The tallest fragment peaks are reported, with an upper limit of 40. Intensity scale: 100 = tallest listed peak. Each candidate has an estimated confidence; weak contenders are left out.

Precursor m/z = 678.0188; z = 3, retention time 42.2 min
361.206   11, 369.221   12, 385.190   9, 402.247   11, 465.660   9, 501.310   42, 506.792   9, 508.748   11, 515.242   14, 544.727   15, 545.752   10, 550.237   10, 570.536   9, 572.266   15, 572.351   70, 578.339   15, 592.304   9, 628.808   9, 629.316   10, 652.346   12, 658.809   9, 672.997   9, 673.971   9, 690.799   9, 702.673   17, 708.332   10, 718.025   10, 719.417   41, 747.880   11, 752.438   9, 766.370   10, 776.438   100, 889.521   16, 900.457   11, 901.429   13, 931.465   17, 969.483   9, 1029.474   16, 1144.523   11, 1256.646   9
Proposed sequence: AVDERDTLENLGFAVLNR
Assignment confidence: confident, 99%
Modifications: none; Formula: C87H142N26O30; Explained intensity: 55%; Backbone bonds with an ion: 8 of 17; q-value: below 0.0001; Protein: Peptidase, M16 family (CCNA_02721, A0A0H3CCX1); Position in protein: 339-356; Taxon: Caulobacter vibrioides; Observed mass: 2031.035 Da; Order not shown by the fragments: A1-V2, D3-E9, L16-R18
Annotated peaks: 402.247 y3 | 501.310 y4 | 515.242 b9(2+) | 572.266 b10(2+) | 572.351 y5 | 628.808 b11(2+) | 719.417 y6 | 766.370 b14(2+) | 776.438 y7 | 889.521 y8 | 931.465 y16(2+) | 1029.474 b9

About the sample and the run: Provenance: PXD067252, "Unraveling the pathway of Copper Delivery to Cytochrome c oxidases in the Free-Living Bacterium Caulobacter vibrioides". The sample was obtained from Caulobacter vibrioides NA1000. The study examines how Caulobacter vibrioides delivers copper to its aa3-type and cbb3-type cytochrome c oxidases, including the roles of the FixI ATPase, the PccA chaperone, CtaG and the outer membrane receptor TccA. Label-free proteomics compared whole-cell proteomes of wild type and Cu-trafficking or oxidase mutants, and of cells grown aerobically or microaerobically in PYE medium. Conditions of this sample: strain: NA1000; material: whole cells. Protease: trypsin. Instrument of acquisition: timsTOF Pro.